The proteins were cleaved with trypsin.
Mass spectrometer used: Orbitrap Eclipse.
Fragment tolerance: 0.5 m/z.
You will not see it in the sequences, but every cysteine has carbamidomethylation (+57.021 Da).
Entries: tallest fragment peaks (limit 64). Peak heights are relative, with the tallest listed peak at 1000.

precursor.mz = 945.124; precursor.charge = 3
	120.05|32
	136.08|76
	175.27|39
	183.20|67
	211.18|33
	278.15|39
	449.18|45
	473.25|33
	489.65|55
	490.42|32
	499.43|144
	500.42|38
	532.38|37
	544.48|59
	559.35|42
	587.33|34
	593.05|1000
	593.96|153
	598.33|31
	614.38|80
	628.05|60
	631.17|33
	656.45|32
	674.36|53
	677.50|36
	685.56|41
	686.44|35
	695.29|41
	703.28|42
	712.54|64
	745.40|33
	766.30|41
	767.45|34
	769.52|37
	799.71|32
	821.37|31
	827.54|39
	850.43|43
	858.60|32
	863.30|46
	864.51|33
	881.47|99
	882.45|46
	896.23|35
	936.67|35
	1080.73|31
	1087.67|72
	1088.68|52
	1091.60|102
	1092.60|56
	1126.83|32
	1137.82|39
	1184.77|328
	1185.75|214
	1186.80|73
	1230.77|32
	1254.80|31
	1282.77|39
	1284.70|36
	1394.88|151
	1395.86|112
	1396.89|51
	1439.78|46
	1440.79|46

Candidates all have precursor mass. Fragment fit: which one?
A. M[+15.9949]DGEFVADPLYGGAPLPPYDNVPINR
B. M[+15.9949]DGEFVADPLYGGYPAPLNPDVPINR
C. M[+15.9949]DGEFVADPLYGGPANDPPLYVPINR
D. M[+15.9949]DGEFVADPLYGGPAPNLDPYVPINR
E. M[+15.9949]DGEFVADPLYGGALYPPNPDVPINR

Option: A; peptide: M[+15.9949]DGEFVADPLYGGAPLPPYDNVPINR.

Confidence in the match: firm, 99%
Labelled peaks: 175.27 y1, 449.18 b4, 499.43 y4, 500.42 y4 M+1, 544.48 y9²⁺, 593.05 y10²⁺, 695.29 b6, 712.54 y6, 766.30 b7, 827.54 y7, 881.47 b8, 882.45 b8 M+1, 1087.67 y9, 1088.68 y9 M+1, 1091.60 b10, 1092.60 b10 M+1, 1184.77 y10, 1185.75 y10 M+1, 1254.80 b11, 1394.88 y12, 1395.86 y12 M+1, 1439.78 b14, 1440.79 b14 M+1